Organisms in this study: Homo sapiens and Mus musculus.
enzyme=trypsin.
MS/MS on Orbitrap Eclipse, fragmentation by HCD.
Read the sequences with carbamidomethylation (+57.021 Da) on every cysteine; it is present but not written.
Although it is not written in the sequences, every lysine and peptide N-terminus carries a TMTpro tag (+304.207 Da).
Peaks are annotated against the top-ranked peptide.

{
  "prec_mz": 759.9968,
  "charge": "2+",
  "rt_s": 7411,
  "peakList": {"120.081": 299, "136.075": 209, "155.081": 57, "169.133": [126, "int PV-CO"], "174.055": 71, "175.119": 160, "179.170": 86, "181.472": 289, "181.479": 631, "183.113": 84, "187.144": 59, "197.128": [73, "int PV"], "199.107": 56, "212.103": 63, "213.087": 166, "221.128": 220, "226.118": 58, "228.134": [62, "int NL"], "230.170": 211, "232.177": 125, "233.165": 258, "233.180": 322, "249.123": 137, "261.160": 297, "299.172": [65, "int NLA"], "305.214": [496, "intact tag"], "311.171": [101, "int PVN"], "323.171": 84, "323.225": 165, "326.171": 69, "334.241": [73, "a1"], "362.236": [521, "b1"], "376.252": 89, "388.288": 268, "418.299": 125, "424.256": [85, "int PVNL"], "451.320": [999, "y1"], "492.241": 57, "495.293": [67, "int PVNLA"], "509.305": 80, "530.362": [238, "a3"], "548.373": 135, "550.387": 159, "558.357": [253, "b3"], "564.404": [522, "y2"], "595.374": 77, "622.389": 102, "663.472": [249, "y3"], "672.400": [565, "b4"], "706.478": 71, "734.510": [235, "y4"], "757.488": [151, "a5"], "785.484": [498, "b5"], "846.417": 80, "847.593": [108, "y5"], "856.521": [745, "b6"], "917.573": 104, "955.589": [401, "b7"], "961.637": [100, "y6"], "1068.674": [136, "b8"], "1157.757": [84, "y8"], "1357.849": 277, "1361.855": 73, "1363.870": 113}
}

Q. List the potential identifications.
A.
1. GPVNLAVLK (0.99)

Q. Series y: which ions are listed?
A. y1, y2, y3, y4, y5, y6 and y8.